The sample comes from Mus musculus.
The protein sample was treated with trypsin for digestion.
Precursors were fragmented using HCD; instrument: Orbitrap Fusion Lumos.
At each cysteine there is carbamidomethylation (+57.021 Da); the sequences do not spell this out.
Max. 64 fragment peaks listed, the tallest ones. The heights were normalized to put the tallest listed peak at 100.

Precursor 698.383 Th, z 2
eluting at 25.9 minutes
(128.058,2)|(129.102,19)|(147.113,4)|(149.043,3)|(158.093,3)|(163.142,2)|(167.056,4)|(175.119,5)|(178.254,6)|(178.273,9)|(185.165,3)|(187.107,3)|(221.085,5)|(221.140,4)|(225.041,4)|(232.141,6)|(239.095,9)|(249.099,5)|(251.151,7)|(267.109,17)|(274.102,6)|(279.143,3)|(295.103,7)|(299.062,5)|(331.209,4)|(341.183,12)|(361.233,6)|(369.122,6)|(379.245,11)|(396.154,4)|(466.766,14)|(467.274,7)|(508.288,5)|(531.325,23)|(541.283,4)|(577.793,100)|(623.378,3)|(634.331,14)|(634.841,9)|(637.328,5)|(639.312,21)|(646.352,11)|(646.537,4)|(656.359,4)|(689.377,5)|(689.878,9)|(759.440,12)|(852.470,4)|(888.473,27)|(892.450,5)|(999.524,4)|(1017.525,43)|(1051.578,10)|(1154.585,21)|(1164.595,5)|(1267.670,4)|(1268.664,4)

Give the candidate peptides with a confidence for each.
KIHEELDTVVGR [99%]

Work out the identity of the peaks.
{"y10^2+": 577.793, "y9": 1017.525, "y8": 888.473, "y5": 531.325, "y10": 1154.585, "internal HE": 267.109, "y11^2+": 634.331, "y7": 759.440, "y6": 646.352, "b3": 379.245, "p-17^2+": 689.878, "internal IH": 251.151, "b3-18": 361.233, "y2": 232.141, "y1": 175.119, "internal HE-18": 249.099, "b4": 508.288, "p-18^2+": 689.377, "b5": 637.328, "y11 isotope": 1268.664, "y3": 331.209, "y11": 1267.670, "internal HEE": 396.154, "y1-17": 158.093}

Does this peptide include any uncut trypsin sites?
1, located after K1.

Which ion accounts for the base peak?
For m/z 577.793, the assignment is y10^2+: the last 10 residues (HEELDTVVGR), charge 2+.

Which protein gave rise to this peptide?
Cytochrome P450 1A2 (Cyp1a2, P00186), residues 340 to 351.